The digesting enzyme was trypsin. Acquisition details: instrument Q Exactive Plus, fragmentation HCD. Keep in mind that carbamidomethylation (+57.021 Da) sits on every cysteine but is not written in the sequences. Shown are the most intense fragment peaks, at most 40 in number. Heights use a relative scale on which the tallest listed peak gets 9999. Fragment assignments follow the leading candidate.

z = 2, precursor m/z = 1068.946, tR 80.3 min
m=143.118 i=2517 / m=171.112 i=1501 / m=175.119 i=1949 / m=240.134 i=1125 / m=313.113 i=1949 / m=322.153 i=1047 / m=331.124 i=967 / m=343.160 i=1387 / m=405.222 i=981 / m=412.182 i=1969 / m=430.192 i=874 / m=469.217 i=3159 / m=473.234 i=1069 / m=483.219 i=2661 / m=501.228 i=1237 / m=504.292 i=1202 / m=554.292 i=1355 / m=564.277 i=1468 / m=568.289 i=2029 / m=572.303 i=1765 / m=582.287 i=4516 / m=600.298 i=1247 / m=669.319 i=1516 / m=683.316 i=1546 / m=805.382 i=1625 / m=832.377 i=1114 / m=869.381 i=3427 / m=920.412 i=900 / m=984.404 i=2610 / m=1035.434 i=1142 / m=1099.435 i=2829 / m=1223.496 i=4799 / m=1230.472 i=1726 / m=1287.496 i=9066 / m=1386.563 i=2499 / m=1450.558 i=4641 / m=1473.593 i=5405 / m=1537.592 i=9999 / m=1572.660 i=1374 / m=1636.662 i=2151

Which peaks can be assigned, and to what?
175.119 = y1, 322.153 = y2, 469.217 = y3, 568.289 = y4, 683.316 = y5, 869.381 = y7, 984.404 = y8, 1099.435 = y9, 1230.472 = y10, 1287.496 = y11, 1450.558 = y12, 1537.592 = y13, 1636.662 = y14, 171.112 = b2, 343.160 = b4, 501.228 = b6, 600.298 = b7, 405.222 = y3-CH4SO, 504.292 = y4-CH4SO, 805.382 = y7-CH4SO, 920.412 = y8-CH4SO, 1035.434 = y9-CH4SO, 1223.496 = y11-CH4SO, 1386.563 = y12-CH4SO, 1473.593 = y13-CH4SO, 1572.660 = y14-CH4SO, 483.219 = b6-H2O, 582.287 = b7-H2O, 669.319 = b8-H2O, 832.377 = b9-H2O, 143.118 = a2, 473.234 = a6, 572.303 = a7, 331.124 = GDGT internal

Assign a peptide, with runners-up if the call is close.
{"GIGDGTVSYGMDDGEDVFM(ox)R": "near certain, 99%"}

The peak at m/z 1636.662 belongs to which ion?
At m/z 1636.662 the ion is y14, which denotes the last 14 residues (VSYGMDDGEDVFMR), charge 1+.

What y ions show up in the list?
y1, y2, y3, y4, y5, y7, y8, y9, y10, y11, y12, y13 and y14.